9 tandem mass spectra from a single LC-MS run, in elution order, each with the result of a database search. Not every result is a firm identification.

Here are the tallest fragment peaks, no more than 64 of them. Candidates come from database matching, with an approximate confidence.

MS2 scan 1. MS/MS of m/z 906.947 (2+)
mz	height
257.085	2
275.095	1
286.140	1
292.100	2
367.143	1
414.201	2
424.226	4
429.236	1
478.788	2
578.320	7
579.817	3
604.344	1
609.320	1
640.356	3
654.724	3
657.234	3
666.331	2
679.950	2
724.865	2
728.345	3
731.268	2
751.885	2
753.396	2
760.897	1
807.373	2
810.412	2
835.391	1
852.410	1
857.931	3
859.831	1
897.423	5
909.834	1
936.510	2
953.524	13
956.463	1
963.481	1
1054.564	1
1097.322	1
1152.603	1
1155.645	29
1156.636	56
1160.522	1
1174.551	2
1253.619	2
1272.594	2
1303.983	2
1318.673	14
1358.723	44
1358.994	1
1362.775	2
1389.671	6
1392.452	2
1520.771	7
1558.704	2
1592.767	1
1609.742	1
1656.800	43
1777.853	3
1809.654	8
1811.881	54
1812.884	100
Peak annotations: no assignments
Peptide call: no reliable match

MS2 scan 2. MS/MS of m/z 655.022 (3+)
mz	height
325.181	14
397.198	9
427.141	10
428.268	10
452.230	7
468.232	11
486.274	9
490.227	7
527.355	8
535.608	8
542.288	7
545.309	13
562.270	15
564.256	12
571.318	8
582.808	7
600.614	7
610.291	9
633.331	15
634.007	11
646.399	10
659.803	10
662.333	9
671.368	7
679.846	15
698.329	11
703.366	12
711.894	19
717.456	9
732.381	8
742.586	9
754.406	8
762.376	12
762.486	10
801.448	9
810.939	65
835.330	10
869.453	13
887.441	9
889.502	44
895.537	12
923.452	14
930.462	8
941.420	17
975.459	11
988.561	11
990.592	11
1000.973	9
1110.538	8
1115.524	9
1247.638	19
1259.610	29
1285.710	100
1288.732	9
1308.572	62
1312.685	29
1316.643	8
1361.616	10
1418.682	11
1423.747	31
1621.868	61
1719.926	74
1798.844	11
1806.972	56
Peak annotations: y10-NH3 2+ (486.274) | internal PTHPE (562.270) | y14-NH3 2+ (703.366) | y14 2+ (711.894) | y7 (717.456) | y16 2+ (810.939) | y9 (889.502) | y10 (988.561) | y13 (1285.710) | y17 (1719.926) | y18 (1806.972)
Peptide call: [Carbamidomethyl]-VSVPTHPEAVGDASLTVVK [long shot, 35%]; another sequence or form [likely, 65%]

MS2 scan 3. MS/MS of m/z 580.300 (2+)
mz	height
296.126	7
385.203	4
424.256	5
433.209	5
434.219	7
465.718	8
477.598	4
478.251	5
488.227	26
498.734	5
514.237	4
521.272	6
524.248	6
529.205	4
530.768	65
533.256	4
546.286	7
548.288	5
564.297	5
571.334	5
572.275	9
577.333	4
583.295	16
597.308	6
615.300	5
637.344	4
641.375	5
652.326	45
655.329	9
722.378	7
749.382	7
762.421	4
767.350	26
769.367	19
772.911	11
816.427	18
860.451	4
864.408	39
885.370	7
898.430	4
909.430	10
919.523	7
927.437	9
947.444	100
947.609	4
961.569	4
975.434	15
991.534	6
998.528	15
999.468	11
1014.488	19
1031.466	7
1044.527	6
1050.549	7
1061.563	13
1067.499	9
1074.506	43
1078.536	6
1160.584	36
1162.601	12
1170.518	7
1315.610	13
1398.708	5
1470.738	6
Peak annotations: internal T[Dehydrated]PD (296.126) | internal DAFV (433.209) | y3 (434.219) | y9 2+ (530.768) | y5 (652.326) | y6 (767.350) | y7 (864.408) | y8 (947.444)
Peptide call: VLT[Dehydrated]PDAFVC[Carbamidomethyl]R [very likely, 90%]

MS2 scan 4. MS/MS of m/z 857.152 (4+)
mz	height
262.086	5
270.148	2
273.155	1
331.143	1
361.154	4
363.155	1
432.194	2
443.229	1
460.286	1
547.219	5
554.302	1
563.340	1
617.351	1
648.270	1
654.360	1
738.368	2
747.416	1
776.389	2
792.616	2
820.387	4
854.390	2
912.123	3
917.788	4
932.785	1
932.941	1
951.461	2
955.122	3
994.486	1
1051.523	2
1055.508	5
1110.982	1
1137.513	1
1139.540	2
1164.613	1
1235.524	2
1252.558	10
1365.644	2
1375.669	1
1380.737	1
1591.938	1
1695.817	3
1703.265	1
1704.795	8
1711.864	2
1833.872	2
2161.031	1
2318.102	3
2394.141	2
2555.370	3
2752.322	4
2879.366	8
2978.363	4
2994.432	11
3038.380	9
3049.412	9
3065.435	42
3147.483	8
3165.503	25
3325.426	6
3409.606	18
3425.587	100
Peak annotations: no assignments
Peptide call: none found

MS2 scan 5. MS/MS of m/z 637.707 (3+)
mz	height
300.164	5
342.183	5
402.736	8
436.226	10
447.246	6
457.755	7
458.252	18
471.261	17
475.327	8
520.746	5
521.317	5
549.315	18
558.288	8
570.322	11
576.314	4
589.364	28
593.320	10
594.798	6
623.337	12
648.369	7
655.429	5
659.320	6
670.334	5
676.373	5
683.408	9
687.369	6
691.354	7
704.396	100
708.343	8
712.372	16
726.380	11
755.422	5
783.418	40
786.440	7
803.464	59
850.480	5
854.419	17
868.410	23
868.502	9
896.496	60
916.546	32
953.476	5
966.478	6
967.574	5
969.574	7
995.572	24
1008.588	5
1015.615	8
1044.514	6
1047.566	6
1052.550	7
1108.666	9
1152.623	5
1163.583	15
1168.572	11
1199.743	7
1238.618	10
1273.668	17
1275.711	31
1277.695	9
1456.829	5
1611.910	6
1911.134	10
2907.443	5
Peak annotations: b4 (436.226) | y4 (475.327) | a5 (521.317) | b5 (549.315) | y5 (589.364) | y6-NH3 (687.369) | y6 (704.396) | b6 (712.372) | a7 (755.422) | b7 (783.418) | y7-NH3 (786.440) | y7 (803.464) | a8 (868.502) | b8 (896.496) | y8 (916.546) | a9 (967.574) | b9 (995.572) | y9 (1015.615) | b10 (1108.666) | y11 (1199.743)
Peptide call: GLQHLYALVLVN[Deamidated]NKISK [very likely, 85%]; GLQHLYALVLVNN[Deamidated]KISK [long shot, 10%]

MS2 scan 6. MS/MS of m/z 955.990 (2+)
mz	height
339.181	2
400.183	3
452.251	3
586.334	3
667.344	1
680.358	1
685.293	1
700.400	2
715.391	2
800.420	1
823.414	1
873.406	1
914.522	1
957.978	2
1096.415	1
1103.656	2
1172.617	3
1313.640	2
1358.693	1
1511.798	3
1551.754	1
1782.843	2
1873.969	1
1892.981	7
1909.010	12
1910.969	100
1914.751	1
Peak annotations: b4 (400.183) | y6 (700.400) | b15-H2O 2+ (823.414) | y10 (1172.617) | y13 (1511.798) | parent (1910.969)
Peptide call: PTNSPELEETLTHTITK [very likely, 90%]

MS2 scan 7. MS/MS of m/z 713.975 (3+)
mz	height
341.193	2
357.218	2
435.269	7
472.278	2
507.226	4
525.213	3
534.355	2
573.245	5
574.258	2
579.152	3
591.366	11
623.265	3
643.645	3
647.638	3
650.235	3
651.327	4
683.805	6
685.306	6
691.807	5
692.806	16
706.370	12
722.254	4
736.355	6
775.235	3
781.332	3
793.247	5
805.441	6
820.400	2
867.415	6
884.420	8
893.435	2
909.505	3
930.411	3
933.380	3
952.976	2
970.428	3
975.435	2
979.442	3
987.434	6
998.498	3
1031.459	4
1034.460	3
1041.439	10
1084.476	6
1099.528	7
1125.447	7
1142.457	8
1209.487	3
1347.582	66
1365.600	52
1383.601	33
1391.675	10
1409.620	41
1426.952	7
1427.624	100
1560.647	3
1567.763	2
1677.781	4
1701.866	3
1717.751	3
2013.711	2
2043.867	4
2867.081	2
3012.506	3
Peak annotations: y2 (341.193) | b5 (573.245) | b7 (781.332) | y6 (867.415) | y8 (1099.528) | b10-NH3 (1125.447) | b10 (1142.457)
Peptide call: PSQMEHAMETMMFTFH[Carbamidomethyl]K [long shot, 35%]; another sequence or form [likely, 65%]

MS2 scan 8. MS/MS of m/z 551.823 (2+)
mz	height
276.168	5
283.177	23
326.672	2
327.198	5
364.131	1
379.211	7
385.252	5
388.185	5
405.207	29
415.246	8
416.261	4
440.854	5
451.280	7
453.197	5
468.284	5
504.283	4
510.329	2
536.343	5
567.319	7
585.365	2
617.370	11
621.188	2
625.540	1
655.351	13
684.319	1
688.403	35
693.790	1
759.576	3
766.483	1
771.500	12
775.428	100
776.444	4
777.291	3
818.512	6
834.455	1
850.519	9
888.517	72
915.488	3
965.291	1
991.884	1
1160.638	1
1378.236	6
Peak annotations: y2 (276.168) | y7-H2O 2+ (379.211) | y3-NH3 (388.185) | y3 (405.207) | b5-H2O (468.284) | y4 (504.283) | y5 (617.370) | y6 (688.403) | y7 (775.428) | y8 (888.517)
Peptide call: TLLSALVETR [very likely, 90%]

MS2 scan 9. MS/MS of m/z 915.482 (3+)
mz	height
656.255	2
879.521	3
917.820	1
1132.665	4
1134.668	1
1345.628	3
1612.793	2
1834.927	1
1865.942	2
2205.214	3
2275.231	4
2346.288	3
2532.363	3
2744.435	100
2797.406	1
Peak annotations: b7 (656.255) | y7 (879.521) | y10 (1132.665) | b12 (1345.628) | b15 (1612.793) | b18 (1865.942) | y20 (2275.231) | y21 (2346.288) | y23 (2532.363) | parent (2744.435)
Peptide call: PDDAAADC[Carbamidomethyl]LFLRPGLPGVPPFLLHR [very likely, 90%]

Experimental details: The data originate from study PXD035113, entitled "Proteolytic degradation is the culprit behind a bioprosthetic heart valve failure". organism=Homo sapiens. Digestion protease: trypsin. The spectra were recorded on maXis.